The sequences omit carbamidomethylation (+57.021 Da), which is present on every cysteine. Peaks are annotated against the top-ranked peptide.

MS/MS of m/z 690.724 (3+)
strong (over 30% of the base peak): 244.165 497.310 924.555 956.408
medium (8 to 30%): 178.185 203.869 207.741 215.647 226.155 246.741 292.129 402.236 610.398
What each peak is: y2-18 at 226.155, y2 at 244.165, b2 at 292.129, y5 at 497.310, y6 at 610.398, y9 at 924.555
Candidate: YQATSVVNGLLSNLLPGVPK
Certainty: fairly high
Formula: C94H156N24O28
Theoretical neutral mass: 2069.1521 Da
Explained intensity: 66%
Bonds covered: 5 of 19
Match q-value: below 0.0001
Protein: Regulator of rDNA transcription protein 14 (RRT14, P40470)
Residues: 11-30
Species: Saccharomyces cerevisiae

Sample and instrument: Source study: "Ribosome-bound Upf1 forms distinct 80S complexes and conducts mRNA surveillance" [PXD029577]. Sample: Saccharomyces cerevisiae. The study asks when and how the nonsense-mediated mRNA decay factors Upf1, Upf2 and Upf3 associate with ribosomes in yeast. FLAG-tagged wild-type and mutant Upf proteins were immunopurified with their bound ribosomes, and the input and immunopurified ribosome fractions were analysed by mass spectrometry. Biological triplicates of each strain were measured in technical triplicate. RNase I-digested lysates; anti-FLAG immunopurification of ribosomes; sucrose cushion pelleting; short SDS-PAGE, in-gel trypsin digestion; nanoLC C18 reversed-phase, 60 min gradient; data-dependent HCD MS/MS on Orbitrap Fusion Lumos or Q Exactive. Sample details: method: Orbitrap Fusion Lumos, C-terminal FLAG tag dataset. The peptides come from proteins digested with trypsin.